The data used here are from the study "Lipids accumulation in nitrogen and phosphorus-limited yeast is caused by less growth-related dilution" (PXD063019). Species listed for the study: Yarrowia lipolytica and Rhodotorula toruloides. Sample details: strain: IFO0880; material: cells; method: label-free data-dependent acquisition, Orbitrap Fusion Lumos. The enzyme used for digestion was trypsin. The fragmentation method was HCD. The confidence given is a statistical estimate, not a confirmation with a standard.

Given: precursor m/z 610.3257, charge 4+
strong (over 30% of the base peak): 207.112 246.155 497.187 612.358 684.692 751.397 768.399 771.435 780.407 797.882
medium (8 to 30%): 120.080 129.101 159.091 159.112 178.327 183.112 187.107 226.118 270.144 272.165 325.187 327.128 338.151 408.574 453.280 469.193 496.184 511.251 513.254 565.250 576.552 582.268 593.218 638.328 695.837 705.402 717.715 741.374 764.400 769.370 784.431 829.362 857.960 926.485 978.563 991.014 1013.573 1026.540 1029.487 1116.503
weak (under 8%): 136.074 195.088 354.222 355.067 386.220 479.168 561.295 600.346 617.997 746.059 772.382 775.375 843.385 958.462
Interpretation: VSTVAEHFSAWPLNKPIVTDAR
Assignment confidence: very high
Not ruled out: none
Precursor mass error: -0.7 ppm
Matched intensity: 56%
Measured neutral mass: 2437.274 Da
Matched peaks:
- y2+ +AR, 246.155
- y5+ +VTD, 561.295
- y7+ +PI, 771.435
- y7++, 386.220
- y9+ +NK, 1013.573
- y11++ +PL, 612.358
- y11+++, 408.574
- y12++ +W, 705.402
- y14++ +SA, 784.431
- y15++ +F, 857.960
- y16++ +H, 926.485
- y16+++, 617.997
- y17++ +E, 991.014
- y18++ +A, 1026.540
- y18+++, 684.692
- y19+++ +V, 717.715
- y20+++ +T, 751.397
- y21+++ +S, 780.407
- b2+ +VS, 187.107
- b9+, 958.462
- b10+ +A, 1029.487
- b3-H2O+, 270.144
- a2+, 159.112
- int. PLN, 325.187
- int. PLNK, 453.280
- immonium F, 120.080
- immonium W, 159.091